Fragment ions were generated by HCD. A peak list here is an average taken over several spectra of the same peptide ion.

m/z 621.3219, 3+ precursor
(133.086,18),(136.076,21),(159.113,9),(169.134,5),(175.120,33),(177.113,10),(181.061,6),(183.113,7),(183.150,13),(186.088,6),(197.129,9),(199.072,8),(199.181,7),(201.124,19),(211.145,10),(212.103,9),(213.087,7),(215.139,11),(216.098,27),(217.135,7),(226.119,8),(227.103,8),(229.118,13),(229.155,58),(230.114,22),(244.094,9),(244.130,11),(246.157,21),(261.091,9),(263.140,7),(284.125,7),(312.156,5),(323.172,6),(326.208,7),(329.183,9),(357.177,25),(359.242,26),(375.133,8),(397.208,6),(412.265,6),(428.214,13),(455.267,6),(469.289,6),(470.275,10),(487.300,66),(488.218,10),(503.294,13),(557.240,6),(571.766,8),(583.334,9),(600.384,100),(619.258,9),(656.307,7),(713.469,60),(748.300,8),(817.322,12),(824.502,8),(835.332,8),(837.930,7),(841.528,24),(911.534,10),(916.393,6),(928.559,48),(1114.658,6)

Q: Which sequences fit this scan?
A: LDQMMESVSQLLQLAR (confident, 99%)

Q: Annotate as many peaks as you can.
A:
  175.12 y1
  201.12 a2
  216.10 SQ internal
  229.12 b2
  244.09 DQ internal
  246.16 y2
  261.09 ME internal
  329.18 a3
  357.18 b3
  359.24 y3
  375.13 DQM internal
  469.29 y4-H2O
  470.28 y4-NH3
  487.30 y4
  488.22 b4
  600.38 y5
  619.26 b5
  713.47 y6
  748.30 b6
  817.32 b7-H2O
  824.50 y7-NH3
  835.33 b7
  841.53 y7
  911.53 y8-NH3
  916.39 b8-H2O
  928.56 y8
  1114.66 y10

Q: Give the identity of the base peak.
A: The identity of the m/z 600.384 peak is y5: the last 5 residues (LQLAR), charge 1+.

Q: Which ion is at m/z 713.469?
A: That's y6 at m/z 713.469, in other words the last 6 residues (LLQLAR), charge 1+.